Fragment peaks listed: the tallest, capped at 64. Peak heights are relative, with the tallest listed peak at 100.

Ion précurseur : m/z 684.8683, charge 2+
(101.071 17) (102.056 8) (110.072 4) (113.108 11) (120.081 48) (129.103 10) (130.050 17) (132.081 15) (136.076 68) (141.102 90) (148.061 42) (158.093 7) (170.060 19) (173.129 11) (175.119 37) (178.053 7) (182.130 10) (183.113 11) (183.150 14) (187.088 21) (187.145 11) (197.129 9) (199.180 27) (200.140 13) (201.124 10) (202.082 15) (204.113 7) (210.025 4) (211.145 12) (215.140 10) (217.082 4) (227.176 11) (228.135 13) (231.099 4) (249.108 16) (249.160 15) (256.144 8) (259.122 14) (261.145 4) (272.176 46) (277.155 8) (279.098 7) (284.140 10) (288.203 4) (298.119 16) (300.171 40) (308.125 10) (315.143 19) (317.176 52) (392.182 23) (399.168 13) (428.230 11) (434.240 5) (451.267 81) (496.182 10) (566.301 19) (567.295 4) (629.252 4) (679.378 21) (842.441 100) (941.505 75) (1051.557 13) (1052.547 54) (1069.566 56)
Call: IWQVYLDYLR
Conf.: 0.99
Elemental formula: C67H97N15O16
Precursor error: -1.3 ppm
Intensity explained: 53%
Bond coverage: 7 of 9
Protein: Spliceosome associated factor 3, U4/U6 recycling protein (Sart3, Q9JLI8)
Taxon: Mus musculus
Observed mass: 1367.722 Da
Residues the ladder does not order: I1-W2, L6-D7
Fragment matches: [(101.07, "immonium Q"), (136.08, "immonium Y"), (158.09, "y1-NH3"), (175.12, "y1"), (200.14, "QV-CO internal"), (228.14, "QV internal"), (249.16, "YL-CO internal"), (272.18, "a2"), (277.16, "YL internal"), (279.10, "DY internal"), (288.20, "y2"), (300.17, "b2"), (315.14, "WQ internal"), (392.18, "YLD internal"), (428.23, "b3"), (434.24, "y3-NH3"), (451.27, "y3"), (679.38, "y5"), (842.44, "y6"), (941.51, "y7"), (1051.56, "y8-H2O"), (1052.55, "y8-NH3"), (1069.57, "y8")]

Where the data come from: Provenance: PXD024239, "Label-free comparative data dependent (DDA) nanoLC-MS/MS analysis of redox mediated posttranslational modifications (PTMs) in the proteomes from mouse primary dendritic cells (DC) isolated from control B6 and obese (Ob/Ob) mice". Source species: Mus musculus. The digestion used trypsin. Instrument = Q Exactive HF.